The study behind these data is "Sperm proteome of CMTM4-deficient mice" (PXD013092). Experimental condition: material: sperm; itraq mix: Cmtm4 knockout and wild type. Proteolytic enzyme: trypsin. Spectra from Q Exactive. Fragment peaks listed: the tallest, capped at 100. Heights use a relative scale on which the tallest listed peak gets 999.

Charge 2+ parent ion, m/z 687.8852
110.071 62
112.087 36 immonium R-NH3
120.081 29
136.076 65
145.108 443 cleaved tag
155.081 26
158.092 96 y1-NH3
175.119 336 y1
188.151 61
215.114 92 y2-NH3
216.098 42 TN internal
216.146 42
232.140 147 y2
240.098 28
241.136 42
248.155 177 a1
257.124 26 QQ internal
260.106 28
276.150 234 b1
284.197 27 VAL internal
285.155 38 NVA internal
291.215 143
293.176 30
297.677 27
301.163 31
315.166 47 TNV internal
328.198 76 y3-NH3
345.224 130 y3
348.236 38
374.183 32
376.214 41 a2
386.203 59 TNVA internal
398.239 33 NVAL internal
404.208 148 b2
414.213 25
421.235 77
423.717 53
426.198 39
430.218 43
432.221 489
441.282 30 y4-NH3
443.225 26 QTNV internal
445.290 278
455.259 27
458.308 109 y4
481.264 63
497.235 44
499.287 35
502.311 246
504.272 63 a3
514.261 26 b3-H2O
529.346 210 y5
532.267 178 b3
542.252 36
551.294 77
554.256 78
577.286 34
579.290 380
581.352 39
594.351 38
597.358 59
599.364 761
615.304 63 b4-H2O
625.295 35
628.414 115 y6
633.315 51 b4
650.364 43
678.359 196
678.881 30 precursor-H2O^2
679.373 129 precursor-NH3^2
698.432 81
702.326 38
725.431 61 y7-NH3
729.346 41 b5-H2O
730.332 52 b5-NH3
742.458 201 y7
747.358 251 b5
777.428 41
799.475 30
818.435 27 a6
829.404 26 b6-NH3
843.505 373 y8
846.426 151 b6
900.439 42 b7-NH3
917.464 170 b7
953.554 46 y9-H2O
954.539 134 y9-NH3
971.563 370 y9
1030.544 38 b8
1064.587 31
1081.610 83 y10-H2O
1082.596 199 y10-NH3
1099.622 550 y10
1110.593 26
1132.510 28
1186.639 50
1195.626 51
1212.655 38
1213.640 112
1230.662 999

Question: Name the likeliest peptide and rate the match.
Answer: [+144.1021]-MQQTNVALLGR (prob. 99%)

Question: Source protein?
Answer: Stabilizer of axonemal microtubules 4 (Saxo4, Q148A4), residues 300 to 310.

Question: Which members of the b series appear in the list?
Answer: b1, b2, b3, b4, b5, b6, b7 and b8.

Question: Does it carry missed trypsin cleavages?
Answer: No site was missed.